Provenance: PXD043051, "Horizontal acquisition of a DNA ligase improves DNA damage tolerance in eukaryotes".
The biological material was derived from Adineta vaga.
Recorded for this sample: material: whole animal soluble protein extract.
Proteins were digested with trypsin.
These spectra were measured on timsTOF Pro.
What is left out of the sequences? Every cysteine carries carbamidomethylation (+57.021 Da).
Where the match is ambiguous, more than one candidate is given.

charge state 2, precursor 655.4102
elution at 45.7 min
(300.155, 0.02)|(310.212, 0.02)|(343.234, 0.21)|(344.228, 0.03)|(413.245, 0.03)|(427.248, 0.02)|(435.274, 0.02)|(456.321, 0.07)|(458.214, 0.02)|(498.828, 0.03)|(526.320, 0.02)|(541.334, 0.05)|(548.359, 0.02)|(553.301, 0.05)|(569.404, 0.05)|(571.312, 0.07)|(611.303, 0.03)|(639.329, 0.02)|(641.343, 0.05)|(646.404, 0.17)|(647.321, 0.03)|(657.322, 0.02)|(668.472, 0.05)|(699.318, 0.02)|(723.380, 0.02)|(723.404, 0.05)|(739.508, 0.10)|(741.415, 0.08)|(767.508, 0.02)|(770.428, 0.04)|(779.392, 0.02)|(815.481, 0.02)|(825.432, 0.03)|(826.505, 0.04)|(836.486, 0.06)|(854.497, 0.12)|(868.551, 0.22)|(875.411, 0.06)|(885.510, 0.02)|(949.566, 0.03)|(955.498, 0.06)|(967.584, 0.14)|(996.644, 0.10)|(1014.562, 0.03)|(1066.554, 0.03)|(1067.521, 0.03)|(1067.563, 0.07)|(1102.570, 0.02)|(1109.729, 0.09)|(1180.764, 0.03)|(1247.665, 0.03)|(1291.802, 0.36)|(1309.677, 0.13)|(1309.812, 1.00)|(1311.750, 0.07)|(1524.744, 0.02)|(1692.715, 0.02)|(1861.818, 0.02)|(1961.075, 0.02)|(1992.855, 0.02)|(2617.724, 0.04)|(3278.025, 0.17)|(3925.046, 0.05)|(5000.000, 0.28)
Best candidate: EALKEAVILPVK
How sure: secure, 99%
Intensity explained: 57%; Backbone bonds with an ion: 9 of 11; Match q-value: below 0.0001; Measured neutral mass: 1308.806 Da; Residues the ladder does not order: P10-K12
Peak labels: 1309.812 p | 868.551 y8 | 343.234 y3 | 646.404 p-H2O++ | 967.584 b9 | 854.497 b8 | 996.644 y9 | 739.508 y7 | 1109.729 y10 | 741.415 b7 | 456.321 y4 | 571.312 b5 | 836.486 b8-H2O | 569.404 y5 | 668.472 y6 | 553.301 b5-H2O | 723.404 b7-H2O | 826.505 a8 | 1180.764 y11 | 498.828 y9++ | 949.566 b9-H2O | 300.155 int EAV | 310.212 int LPV